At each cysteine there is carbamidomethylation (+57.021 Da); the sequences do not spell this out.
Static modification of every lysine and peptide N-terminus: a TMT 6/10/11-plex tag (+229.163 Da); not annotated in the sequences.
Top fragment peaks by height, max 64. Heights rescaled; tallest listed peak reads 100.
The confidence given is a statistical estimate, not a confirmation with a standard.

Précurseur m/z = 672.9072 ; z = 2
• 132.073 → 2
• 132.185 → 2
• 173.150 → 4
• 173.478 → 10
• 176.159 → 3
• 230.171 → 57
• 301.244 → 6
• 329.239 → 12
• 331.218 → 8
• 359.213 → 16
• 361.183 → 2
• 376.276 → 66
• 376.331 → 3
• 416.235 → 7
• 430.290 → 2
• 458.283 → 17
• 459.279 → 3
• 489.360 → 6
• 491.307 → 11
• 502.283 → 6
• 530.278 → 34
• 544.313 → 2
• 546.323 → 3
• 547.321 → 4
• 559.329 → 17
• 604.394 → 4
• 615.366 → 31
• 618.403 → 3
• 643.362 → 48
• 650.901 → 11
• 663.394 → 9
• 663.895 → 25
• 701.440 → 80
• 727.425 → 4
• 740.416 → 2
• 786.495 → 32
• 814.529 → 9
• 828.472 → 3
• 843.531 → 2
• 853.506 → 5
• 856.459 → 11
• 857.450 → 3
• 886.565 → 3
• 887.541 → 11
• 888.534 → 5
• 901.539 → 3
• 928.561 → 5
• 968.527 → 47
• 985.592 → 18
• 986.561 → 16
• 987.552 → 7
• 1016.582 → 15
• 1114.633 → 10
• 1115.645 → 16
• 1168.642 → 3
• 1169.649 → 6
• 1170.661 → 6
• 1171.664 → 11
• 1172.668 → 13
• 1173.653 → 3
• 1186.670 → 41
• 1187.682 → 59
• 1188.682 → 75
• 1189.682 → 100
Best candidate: EGNLPLDK selected as M+1 - very likely
PTMs: only the fixed ones
Chemical formula: C54[13C]8H104N12[15N]2O18
Calculated mass: 1342.7862 Da
Backbone bonds with an ion: 7 of 7
Measured neutral mass: 1343.800 Da (M+1 peak)
Order not fixed by the main ion series: none
Peak assignments: 376.276 y1; 491.307 y2; 604.394 y3; 701.440 y4; 814.529 y5; 928.561 y6; 985.592 y7; 359.213 b1; 416.235 b2; 530.278 b3; 643.362 b4; 740.416 b5; 853.506 b6; 968.527 b7; 331.218 a1; 502.283 a3; 615.366 a4; 663.394 precursor-H2O 2+; 663.895 precursor-NH3 2+; 230.171 tag ion
Another precursor seems to contribute: VETPAELK (2+, m/z 672.91): 458.283 b2; 489.360 y2; 559.329 b3; 618.403 y3; 727.425 b5; 786.495 y5; 856.459 b6; 887.541 y6; 1016.582 y7

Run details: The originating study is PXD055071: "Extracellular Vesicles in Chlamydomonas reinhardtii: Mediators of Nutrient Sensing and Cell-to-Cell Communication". The sample derives from Chlamydomonas reinhardtii. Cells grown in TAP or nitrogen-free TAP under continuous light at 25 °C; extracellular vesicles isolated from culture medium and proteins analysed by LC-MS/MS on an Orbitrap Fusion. The proteins had been digested by trypsin. Fragment spectra were generated by HCD and measured on Orbitrap Fusion.